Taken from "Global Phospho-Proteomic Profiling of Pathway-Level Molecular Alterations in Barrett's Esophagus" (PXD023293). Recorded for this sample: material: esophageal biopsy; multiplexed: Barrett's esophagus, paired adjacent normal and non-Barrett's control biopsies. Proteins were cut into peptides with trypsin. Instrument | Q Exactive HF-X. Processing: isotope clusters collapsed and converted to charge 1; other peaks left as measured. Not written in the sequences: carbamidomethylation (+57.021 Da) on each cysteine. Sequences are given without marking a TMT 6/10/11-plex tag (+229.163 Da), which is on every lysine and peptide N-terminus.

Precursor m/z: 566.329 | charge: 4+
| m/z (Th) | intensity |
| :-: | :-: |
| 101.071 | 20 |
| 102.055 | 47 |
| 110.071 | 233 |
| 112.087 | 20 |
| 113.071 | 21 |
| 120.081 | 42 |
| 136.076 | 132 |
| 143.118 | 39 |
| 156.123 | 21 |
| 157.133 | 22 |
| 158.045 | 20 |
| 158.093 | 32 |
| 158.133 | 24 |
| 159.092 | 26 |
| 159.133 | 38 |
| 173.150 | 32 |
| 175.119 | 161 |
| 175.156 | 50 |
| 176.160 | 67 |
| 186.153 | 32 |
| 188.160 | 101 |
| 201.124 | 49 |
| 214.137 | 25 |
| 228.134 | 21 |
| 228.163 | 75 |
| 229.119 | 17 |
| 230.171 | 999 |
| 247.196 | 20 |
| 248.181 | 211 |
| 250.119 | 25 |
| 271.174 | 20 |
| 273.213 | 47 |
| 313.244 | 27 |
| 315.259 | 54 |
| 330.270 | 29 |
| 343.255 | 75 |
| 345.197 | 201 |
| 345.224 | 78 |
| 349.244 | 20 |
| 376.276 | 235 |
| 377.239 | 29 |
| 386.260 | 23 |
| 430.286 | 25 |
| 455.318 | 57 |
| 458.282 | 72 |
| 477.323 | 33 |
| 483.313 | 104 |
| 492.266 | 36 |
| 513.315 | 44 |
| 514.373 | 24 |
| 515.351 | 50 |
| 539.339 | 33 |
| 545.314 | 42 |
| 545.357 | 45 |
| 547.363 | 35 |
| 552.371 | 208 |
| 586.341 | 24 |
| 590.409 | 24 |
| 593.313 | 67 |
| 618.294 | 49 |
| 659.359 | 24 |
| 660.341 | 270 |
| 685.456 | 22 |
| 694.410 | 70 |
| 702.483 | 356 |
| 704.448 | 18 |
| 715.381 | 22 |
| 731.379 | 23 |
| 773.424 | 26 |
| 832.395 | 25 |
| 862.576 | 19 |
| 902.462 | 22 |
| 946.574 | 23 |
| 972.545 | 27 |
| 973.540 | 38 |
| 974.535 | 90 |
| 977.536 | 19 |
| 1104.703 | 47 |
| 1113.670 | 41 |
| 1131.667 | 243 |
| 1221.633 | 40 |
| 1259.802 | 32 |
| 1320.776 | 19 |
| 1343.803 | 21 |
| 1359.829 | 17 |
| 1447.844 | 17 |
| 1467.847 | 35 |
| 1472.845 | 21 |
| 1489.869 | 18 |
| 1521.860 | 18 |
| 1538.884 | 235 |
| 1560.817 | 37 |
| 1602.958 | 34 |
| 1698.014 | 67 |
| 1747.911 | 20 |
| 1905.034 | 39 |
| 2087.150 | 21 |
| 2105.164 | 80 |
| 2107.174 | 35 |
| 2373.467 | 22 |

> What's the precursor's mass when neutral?
2261.287 Da, from (m/z − 1.00728) × 4.

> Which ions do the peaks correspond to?
y1 376.276
y4 702.483
y9 1489.869
y10 1602.958
b1 345.197
b2 458.282
b3 545.314
b4 660.341
b5 773.424
b6 902.462
b10 1560.817
y2-NH3 515.351
y4-NH3 685.456
y8-NH3 1343.803
y9-NH3 1472.845
a2 430.286
int. GEKD 659.359
imm. E 102.055
imm. R-NH3 112.087
whole tag 230.171

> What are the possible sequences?
- DISDIEGEKDGIRK (99%)

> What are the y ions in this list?
y1, y4, y9 and y10.

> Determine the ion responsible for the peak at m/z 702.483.
m/z 702.483 is due to y4, that is, the last 4 residues (GIRK), charge 1+.

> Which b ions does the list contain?
b1, b2, b3, b4, b5, b6 and b10.